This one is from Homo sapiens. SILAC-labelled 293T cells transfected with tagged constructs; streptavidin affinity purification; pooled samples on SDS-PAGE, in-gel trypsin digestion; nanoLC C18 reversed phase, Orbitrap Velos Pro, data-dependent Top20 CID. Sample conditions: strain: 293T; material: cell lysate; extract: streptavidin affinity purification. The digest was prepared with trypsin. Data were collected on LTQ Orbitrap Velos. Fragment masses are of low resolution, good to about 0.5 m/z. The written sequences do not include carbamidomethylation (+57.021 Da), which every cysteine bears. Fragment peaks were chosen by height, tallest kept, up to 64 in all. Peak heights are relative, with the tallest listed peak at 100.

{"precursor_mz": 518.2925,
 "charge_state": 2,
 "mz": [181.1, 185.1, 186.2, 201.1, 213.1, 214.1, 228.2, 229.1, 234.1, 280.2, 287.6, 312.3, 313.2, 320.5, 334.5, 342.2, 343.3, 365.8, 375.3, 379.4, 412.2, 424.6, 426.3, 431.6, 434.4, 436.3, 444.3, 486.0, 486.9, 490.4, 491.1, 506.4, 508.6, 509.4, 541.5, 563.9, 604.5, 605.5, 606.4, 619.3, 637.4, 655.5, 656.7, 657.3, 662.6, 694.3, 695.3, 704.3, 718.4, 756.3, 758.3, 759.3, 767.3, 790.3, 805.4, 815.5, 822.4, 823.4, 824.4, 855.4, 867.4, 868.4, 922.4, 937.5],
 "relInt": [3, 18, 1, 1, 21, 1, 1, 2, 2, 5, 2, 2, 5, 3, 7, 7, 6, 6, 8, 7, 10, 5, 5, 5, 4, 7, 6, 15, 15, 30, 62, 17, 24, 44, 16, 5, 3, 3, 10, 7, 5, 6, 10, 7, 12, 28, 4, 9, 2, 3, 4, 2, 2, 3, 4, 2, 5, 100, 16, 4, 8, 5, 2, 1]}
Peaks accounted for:
181.1	y1 +R(+6)
280.2	y2 +V
379.4	y3 +V
508.6	y4 +E
637.4	y5 +E
694.3	y6 +G
823.4	y7 +E
412.2	y7 2+
922.4	y8 +V
213.1	b2 +LV
342.2	b3 +E
657.3	b6 +GEE
756.3	b7 +V
855.4	b8 +V
490.4	y4-H2O
619.3	y5-H2O
805.4	y7-H2O
185.1	a2
509.4	prec-H2O 2+
695.3	y6 M+1
824.4	y7 M+1
Call: LVEGEEVVR(+6), probability 99%
Modifications: a heavy SILAC label on R9
Formula: C38[13C]6H76N12O16
Calculated mass: 1034.5704 Da
Precursor mass error: +0.1 ppm
Intensity explained: 54%
Bond coverage: 8 of 8
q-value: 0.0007
Protein: Interferon-induced GTP-binding protein Mx2 (MX2, P20592)
Residues: 436-444
Neutral mass: 1034.570 Da